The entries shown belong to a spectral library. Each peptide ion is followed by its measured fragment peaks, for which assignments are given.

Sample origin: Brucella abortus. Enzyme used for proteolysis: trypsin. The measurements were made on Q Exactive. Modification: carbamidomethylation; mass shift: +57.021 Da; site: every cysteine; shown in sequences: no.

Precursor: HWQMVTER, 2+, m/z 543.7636
129.103 56
147.113 12
159.092 25 W immonium
171.076 13
175.119 46 y1
203.121 14
226.119 85
244.131 18 y4-NH3++
261.156 21
296.151 62 a2
324.145 44 b2
475.293 24
635.315 18 y5
713.341 19
746.358 16
763.383 100 y6
803.376 15
826.441 13
861.466 44
897.466 24
949.456 90 y7
989.532 18
Posterior probability: 0.99

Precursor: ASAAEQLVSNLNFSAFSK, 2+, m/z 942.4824
129.103 6 y1-H2O
143.083 5 AA internal
159.077 4 b2
201.087 14 AE internal
212.104 31 b3-H2O
230.114 13 b3
234.146 12 y2
242.150 4 QL internal
258.109 6 EQ internal
272.123 5 AAE internal
273.157 5 a4
301.151 16 b4
329.145 13 AEQ internal
341.146 7
353.182 5
381.214 14 y3
412.181 6 b5-H2O
430.193 6 b5
452.250 17 y4
465.276 4
469.202 10
539.285 33 y5
558.253 7 b6
582.288 4
626.319 5
653.327 4 b7-H2O
671.330 16 b7
686.349 18 y6
735.373 4
752.388 4 b8-H2O
770.408 5 b8
800.394 25 y7
868.907 5
877.912 4
884.925 4
913.478 13 y8
1023.492 4
1027.524 19 y9
1097.531 4 y10-NH3
1114.556 100 y10
1196.589 6 y11-NH3
1213.622 73 y11
1326.727 36
1327.693 16
1437.736 12 y13-NH3
1454.757 17 y13
Posterior probability: 0.99

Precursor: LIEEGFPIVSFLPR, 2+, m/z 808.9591
120.082 8 F immonium
199.181 30 a2
227.175 13 b2
272.169 8 y2
316.116 6 EEG internal
619.359 9 y5
718.423 10 y6
928.565 100 y8
1075.641 8 y9
1076.629 7
1132.641 12 y10
1133.664 11
1261.695 12 y11
1390.708 23
1391.738 9
Posterior probability: 0.99

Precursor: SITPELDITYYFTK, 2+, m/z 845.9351
120.081 6 F immonium
136.076 6 Y immonium
147.113 9 y1
171.112 6
173.129 100 a2
199.133 51
201.123 67 b2
227.120 66
230.114 32
239.095 6
242.150 6
248.161 8 y2
302.173 19 b3
328.151 11 TPE internal
338.184 7
340.188 16 PEL internal
395.229 23 y3
441.222 6
455.216 37 PELD internal
558.293 18 y4
695.354 24 y11++
695.857 31 y11++ isotope
721.359 19 y5
745.873 6 y12++
746.374 8 y12++ isotope
822.406 34 y6
832.404 7
935.480 21 y7
1050.512 37 y8
1146.600 9
1147.604 16
1163.599 39 y9
1292.636 30 y10
1365.674 19
1389.684 48 y11
1390.711 38
1391.689 6
1490.738 8 y12
Posterior probability: 0.99

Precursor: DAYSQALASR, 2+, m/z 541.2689
129.103 8
136.076 100 Y immonium
147.076 8
157.061 5
159.077 19 a2
175.113 31
187.073 12 b2
272.087 5
290.098 16
301.061 7
302.060 9
303.057 6
333.188 9 y3
375.225 6
446.271 18 y4
517.310 29 y5
532.770 16
560.344 9
561.345 14
618.235 8
645.365 20 y6
659.407 5
660.412 6
661.278 5
689.273 18
716.385 6
732.408 59 y7
760.310 9
783.408 5
789.394 5
853.460 7
854.473 7
895.460 19 y8
907.455 5
908.460 6
910.462 6
1059.580 5
Posterior probability: 0.99

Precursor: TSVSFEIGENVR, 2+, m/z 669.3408
120.082 7 F immonium
143.081 2
157.134 2
159.113 5 SV-CO internal
161.093 12 a2
171.077 13 b2-H2O
175.120 11 y1
185.129 5
187.109 7 SV internal
189.088 23 b2
201.124 2
207.113 7 SF-CO internal
215.140 1 EI-CO internal
226.119 1
235.108 8 SF internal
243.135 1 EI internal
249.126 4 FE-CO internal
256.129 2
258.107 1
270.145 22 b3-H2O
274.189 2 y2
277.120 4 FE internal
288.156 4 b3
306.015 1
314.172 6
316.167 4
339.166 2
352.131 1
357.159 10
359.028 6
361.028 4
364.151 9 SFE internal
371.201 2 y3-NH3
372.194 1
375.189 5 b4
382.232 1
387.168 5
388.231 8 y3
400.184 1 GENV internal
427.257 2
477.232 1 SFEI internal
486.236 2
516.210 2
517.275 5 y4
556.320 6
557.270 2 y5-NH3
574.295 59 y5
604.800 2
615.279 2
671.349 2
687.379 49 y6
782.378 2
798.406 5 y7-H2O
799.405 11
816.422 52 y7
912.488 7
963.491 46 y8
995.470 1
1025.570 2
1032.510 6 y9-H2O
1050.524 100 y9
1149.594 16 y10
1154.604 2
1236.623 2 y11
Posterior probability: 0.99